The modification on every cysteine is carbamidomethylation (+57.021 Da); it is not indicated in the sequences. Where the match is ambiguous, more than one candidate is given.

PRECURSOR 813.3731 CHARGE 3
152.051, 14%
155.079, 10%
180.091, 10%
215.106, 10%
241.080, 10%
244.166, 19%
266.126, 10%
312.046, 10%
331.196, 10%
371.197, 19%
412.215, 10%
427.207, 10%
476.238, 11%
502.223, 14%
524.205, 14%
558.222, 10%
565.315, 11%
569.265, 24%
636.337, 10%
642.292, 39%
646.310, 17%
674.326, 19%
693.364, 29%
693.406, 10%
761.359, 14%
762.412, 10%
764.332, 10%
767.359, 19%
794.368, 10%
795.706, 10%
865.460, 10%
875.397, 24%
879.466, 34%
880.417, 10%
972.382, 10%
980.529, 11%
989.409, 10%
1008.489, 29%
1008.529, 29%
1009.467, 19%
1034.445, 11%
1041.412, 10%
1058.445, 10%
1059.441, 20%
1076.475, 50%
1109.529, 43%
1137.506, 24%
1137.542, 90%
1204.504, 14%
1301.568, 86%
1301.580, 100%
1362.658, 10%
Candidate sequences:
1. DVRPPAGWEEPGASNNSGDNGSPK (confidence 99%)
Precursor error: +3.3 ppm
Explained intensity: 57%
Bond coverage: 14 of 23
From protein: ATP-dependent zinc metalloprotease FtsH (ftsH, P0AAI3)
Location: 597-620
Organism: Escherichia coli
Residues whose order the peaks leave open: D1-V2, W8-E9, N16-G21, P23-K24
Ion assignments:
- 215.106: b2
- 244.166: y2
- 331.196: y3
- 371.197: b3
- 565.315: b5
- 569.265: b10(2+)
- 636.337: b6
- 642.292: y14-H2O(2+)
- 646.310: b12(2+)
- 693.364: b7
- 875.397: y9
- 989.409: y10
- 1008.489: b9
- 1034.445: y21(2+)
- 1058.445: y11-H2O
- 1059.441: y11-NH3
- 1076.475: y11
- 1109.529: a10
- 1137.506: b23-H2O(2+)
- 1137.542: b10
- 1204.504: y13
- 1301.568: y14
- 1362.658: b13

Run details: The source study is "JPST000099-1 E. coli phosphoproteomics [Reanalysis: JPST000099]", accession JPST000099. Species sampled: Escherichia coli. The sample: extract: phosphopeptide enrichment. Digestion: trypsin. Instrument | TripleTOF 5600.